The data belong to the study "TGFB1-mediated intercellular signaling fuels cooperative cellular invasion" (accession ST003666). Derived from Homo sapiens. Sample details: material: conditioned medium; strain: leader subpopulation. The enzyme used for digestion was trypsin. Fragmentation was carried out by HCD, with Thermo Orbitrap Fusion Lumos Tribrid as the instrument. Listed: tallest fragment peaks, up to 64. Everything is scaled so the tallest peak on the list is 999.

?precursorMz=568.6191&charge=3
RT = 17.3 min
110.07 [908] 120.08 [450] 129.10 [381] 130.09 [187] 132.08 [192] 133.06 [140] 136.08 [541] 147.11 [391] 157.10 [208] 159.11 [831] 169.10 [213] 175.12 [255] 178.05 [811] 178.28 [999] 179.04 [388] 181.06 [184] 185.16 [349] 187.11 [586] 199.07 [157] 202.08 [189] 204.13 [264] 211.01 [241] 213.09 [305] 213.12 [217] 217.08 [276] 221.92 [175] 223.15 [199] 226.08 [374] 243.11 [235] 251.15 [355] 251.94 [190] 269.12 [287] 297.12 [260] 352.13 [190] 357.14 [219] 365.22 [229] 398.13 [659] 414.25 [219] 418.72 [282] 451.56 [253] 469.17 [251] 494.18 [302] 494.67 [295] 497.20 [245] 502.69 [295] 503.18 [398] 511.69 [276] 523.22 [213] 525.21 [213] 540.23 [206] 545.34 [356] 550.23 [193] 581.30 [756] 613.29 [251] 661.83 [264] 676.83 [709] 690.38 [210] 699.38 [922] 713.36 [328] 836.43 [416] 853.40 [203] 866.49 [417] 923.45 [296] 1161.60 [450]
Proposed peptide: NQNSVPDIHGVEAPAR
How sure: 0.90
Modifications: none
Formula: C71H114N24O25
Calculated monoisotopic mass: 1702.8387 Da
Explained intensity: 22%
Bonds covered: 6 of 15
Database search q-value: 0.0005
Source protein: Dystroglycan 1 (DAG1, Q14118)
Protein positions: 267-282
Measured neutral mass: 1702.835 Da
Termini: one end was not made by the enzyme
Explained peaks:
110.07,H immonium
175.12,y1+
226.08,b2-NH3+
243.11,b2+
414.25,y4+
418.72,y8++
581.30,y11++
699.38,y7+
836.43,y8+
1161.60,y11+